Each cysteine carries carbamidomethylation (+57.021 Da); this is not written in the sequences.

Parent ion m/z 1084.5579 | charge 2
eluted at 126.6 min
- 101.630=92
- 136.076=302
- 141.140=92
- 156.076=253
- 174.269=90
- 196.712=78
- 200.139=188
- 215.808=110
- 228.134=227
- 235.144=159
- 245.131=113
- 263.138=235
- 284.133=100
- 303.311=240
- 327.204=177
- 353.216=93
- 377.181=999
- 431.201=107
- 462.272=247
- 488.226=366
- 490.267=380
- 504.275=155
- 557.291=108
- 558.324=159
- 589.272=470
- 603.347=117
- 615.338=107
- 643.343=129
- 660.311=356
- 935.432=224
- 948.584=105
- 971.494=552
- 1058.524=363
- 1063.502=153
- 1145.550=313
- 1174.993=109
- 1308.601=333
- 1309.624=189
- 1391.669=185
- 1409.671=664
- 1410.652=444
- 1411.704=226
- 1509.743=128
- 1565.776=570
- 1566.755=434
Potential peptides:
  YVNLLGVTYSSPTLATGFGAH [confident]
Mods: none
Elemental formula: C100H150N24O30
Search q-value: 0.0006
Neutral mass: 2167.101 Da
Residues whose order the peaks leave open: Y1-V2, G6-V7, P12-L14, G19-A20
Fragment ions:
377.181 b3
1409.671 y14
1565.776 y16
971.494 y10
589.272 y6
490.267 b4
488.226 y5
1058.524 y11
660.311 y7
1308.601 y13
1145.550 y12
136.076 Imm-Y
156.076 y1
462.272 a4
263.138 b2
228.134 NL internal
200.139 NL-CO internal
1391.669 y14-H2O
327.204 VNL internal
235.144 a2
643.343 b6-NH3
603.347 b5
245.131 b2-H2O
431.201 y4
284.133 y3

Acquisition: The proteins underwent trypsin digestion. Precursor fragmentation: HCD.